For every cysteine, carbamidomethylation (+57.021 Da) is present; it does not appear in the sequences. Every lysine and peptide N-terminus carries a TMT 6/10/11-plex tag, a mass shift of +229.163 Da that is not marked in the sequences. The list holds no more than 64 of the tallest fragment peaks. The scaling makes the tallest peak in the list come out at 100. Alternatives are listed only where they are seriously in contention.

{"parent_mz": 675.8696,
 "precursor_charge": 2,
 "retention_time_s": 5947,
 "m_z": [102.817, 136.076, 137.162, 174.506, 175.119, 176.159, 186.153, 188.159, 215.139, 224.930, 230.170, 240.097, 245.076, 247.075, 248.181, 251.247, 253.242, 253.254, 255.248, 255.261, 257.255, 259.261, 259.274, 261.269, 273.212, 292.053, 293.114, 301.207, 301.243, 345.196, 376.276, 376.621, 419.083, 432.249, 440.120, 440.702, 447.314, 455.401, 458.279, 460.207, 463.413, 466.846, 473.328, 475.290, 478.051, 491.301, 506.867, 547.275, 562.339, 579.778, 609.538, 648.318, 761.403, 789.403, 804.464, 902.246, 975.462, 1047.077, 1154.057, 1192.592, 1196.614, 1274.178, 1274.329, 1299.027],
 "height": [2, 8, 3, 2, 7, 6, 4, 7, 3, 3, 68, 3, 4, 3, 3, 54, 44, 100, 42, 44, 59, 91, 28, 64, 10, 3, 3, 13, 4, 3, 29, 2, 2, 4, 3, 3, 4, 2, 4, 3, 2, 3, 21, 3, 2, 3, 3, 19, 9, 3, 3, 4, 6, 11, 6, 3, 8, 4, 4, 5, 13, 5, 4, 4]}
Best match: AMDELADK, probability 90%
Elemental formula: C52[13C]8H101N11[15N]2O19S | Precursor error: -1.5 ppm | Bonds covered: 6 of 7 | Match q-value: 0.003
Peak labels: 230.170 -> whole tag; 273.212 -> a1; 301.207 -> b1; 376.276 -> y1; 432.249 -> b2; 491.301 -> y2; 547.275 -> b3; 562.339 -> y3; 761.403 -> a5; 789.403 -> b5; 804.464 -> y5; 975.462 -> b7

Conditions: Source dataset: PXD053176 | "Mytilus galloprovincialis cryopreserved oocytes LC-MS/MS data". Organism of origin: Mytilus galloprovincialis. Conditions of this sample: material: oocytes; multiplexed conditions: seawater control, DMSO 1.5 M, ethylene glycol 1.5 M, each cryoprotectant with flash freezing or monitored slow freezing; fraction: 2. Enzyme used for proteolysis: trypsin. Spectrometer: LTQ Orbitrap Elite.